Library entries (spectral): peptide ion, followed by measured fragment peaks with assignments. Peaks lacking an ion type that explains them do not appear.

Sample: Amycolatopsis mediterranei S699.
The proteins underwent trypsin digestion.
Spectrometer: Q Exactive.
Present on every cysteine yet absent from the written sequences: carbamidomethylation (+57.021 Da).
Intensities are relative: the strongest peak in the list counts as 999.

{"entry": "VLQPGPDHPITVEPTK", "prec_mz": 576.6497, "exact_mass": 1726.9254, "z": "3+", "Mz": [129.10, 130.09, 147.11, 155.08, 173.13, 181.10, 183.15, 185.16, 199.11, 201.12, 211.14, 213.16, 242.15, 248.16, 270.11, 327.20, 341.22, 345.21, 367.16, 407.17, 442.76, 456.24, 474.25, 504.22, 511.29, 573.32, 617.32, 645.84, 674.37, 685.36, 694.36, 749.39, 749.88, 787.45, 884.51, 1003.54, 1021.57], "rel": [245, 111, 194, 48, 54, 73, 53, 685, 70, 67, 27, 379, 138, 101, 46, 47, 135, 573, 189, 63, 64, 103, 101, 288, 63, 53, 148, 350, 164, 122, 999, 147, 290, 65, 413, 54, 163], "ann": ["y1-H2O", "y1-NH3", "y1", "internal PG", "internal TV-CO", "internal PT-H2O", "internal PI-CO", "a2", "internal PT", "internal TV", "internal PI", "b2", "internal LQ", "y2", "internal GPD", "y3-H2O", "b3", "y3", "internal PGPD", "internal GPDH", "y8++", "y4-H2O", "y4", "internal PGPDH", "y9++", "y5", "y11++", "y12++", "y6", "y13-H2O++", "y13++", "y14-H2O++", "y14-NH3++", "y7", "y8", "y9-H2O", "y9"]}
How sure: confident

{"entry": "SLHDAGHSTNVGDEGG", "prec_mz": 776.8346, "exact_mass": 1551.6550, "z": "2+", "Mz": [110.07, 173.05, 173.13, 244.09, 253.09, 272.12, 338.18, 434.15, 453.21, 501.72, 510.73, 524.25, 533.22, 560.26, 646.29, 667.77, 676.78, 710.81, 718.32, 805.36, 1020.44, 1119.51], "rel": [539, 210, 218, 415, 156, 168, 529, 164, 345, 220, 999, 149, 178, 446, 848, 173, 151, 178, 241, 132, 467, 417], "ann": ["Imm-H", "internal GD", "a2", "y3-H2O", "internal HD", "internal VGD", "b3", "y5", "b4", "b10-H2O++", "b10++", "b5", "y6", "b11++", "b13++", "y14-H2O++", "y14++", "b14++", "b7", "b8", "b10", "b11"]}
How sure: confident

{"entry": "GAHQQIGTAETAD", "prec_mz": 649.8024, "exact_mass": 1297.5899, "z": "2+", "Mz": [101.07, 102.05, 110.07, 134.04, 141.07, 145.10, 155.08, 159.08, 173.09, 201.09, 205.08, 213.09, 231.10, 248.11, 266.12, 284.12, 302.13, 306.13, 359.15, 388.20, 394.18, 397.20, 423.71, 432.72, 488.24, 522.24, 538.76, 547.77, 607.33, 635.32, 692.35, 775.38, 793.39, 846.42, 864.43, 993.47, 1076.51, 1094.51], "rel": [61, 314, 209, 352, 55, 543, 78, 65, 999, 322, 832, 294, 100, 64, 338, 461, 190, 283, 99, 206, 495, 67, 325, 119, 109, 747, 199, 98, 85, 899, 298, 331, 628, 308, 712, 779, 323, 214], "ann": ["a2", "Imm-E", "Imm-H", "y1", "internal GT-H2O", "internal TA-CO", "internal TA-H2O", "internal GT", "internal TA", "internal AE", "y2", "internal ET-H2O", "internal ET", "b3-H2O", "b3", "internal TAE-H2O", "internal TAE", "y3", "internal GTAE", "b8-H2O++", "b4", "b8++", "b9-H2O++", "b9++", "b10-H2O++", "b5", "b11-H2O++", "b11++", "a6", "b6", "b7", "b8-H2O", "b8", "b9-H2O", "b9", "b10", "b11-H2O", "b11"]}
How sure: confident